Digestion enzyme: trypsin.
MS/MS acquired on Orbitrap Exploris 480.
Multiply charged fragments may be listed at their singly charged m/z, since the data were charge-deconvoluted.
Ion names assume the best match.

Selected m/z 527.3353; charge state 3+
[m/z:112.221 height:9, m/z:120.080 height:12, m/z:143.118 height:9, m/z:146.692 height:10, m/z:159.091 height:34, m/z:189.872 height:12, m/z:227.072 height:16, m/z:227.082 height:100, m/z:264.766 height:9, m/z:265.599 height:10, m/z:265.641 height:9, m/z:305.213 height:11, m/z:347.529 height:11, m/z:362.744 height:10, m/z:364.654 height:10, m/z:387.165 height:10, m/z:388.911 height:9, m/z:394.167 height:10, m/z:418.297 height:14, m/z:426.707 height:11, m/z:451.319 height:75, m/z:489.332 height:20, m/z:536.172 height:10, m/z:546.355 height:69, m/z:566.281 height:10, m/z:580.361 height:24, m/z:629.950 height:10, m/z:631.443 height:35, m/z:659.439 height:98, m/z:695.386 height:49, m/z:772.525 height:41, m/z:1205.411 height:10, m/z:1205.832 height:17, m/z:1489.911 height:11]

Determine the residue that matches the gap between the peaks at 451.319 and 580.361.
The spacing comes out at 129.042. That corresponds to glutamate (E), residue mass 129.043.

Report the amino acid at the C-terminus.
K, that is, lysine.

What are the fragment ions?
m/z 305.213: whole tag
m/z 418.297: b1
m/z 451.319: y1
m/z 489.332: b2
m/z 546.355: b3
m/z 580.361: y2
m/z 631.443: a4
m/z 659.439: b4
m/z 695.386: y3
m/z 772.525: b5

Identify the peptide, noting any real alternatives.
(tmtpro)-LAGLLLDEK(tmtpro)
Confidence: secure

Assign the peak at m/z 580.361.
m/z: 580.361 | Ion: y2 | Description: the last 2 residues (EK), charge 1+